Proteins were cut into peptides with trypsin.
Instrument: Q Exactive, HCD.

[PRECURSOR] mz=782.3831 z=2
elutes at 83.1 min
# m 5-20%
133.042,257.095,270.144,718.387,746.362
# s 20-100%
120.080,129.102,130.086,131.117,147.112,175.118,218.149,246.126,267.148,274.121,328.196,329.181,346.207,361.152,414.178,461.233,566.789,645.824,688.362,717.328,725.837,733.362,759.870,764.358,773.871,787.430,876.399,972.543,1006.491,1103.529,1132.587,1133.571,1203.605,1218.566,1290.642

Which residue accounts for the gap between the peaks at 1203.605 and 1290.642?
The match is serine (S): gap 87.037, residue mass 87.032.

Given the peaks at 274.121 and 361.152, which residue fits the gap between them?
The gap comes to 87.031. The residue that fits is serine (S), residue mass 87.032.

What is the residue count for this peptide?
It has 13 residues.

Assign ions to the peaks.
  147.112 y1 +K
  218.149 y2 +A
  346.207 y3 +Q
  461.233 y4 +D
  688.362 y6 +NI
  787.430 y7 +V
  972.543 y8 +K[+57.0215]
  566.789 y9^2 +C[+57.0215]
  1203.605 y10 +A
  1290.642 y11 +S
  645.824 y11^2
  725.837 y12^2 +C[+57.0215]
  274.121 b2 +LC[+57.0215]
  361.152 b3 +S
  876.399 b7
  1103.529 b9 +NI
  1218.566 b10 +D
  129.102 y1-H2O
  130.086 y1-NH3
  328.196 y3-H2O
  329.181 y3-NH3
  717.328 y12-NH3^2
  414.178 b4-H2O
  246.126 a2
  773.871 parent-NH3^2
  133.042 immonium C(cam)

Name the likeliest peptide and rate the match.
LC[+57.0215]SAC[+57.0215]K[+57.0215]VNIDQAK (prob. 90%)

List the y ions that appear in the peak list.
y1, y2, y3, y4, y6, y7, y8, y9, y10, y11 and y12.